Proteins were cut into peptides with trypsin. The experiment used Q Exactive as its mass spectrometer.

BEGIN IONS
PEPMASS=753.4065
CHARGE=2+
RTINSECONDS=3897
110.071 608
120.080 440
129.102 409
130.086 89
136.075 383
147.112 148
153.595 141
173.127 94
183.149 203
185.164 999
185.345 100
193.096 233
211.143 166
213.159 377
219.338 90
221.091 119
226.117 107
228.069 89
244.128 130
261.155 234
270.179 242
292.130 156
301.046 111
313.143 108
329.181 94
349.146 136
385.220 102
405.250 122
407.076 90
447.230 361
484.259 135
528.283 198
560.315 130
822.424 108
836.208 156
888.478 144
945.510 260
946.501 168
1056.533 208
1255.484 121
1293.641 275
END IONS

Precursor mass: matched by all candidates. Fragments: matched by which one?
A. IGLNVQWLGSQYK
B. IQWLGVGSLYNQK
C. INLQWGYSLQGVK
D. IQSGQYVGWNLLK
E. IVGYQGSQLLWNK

E fits best.

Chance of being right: 0.99
Peak assignments: y1 147.112 | y2 261.155 | y3 447.230 | y4 560.315 | y7 888.478 | y8 945.510 | y11 1293.641 | b2 213.159 | b3 270.179 | b9 946.501 | y1-H2O 129.102 | y1-NH3 130.086 | y2-NH3 244.128 | y9-NH3 1056.533 | y9-H2O++ 528.283 | a2 185.164 | int(GY-CO) 193.096 | int(GY) 221.091 | int(YQ) 292.130 | int(SQL) 329.181 | int(GYQ) 349.146 | immonium Y 136.075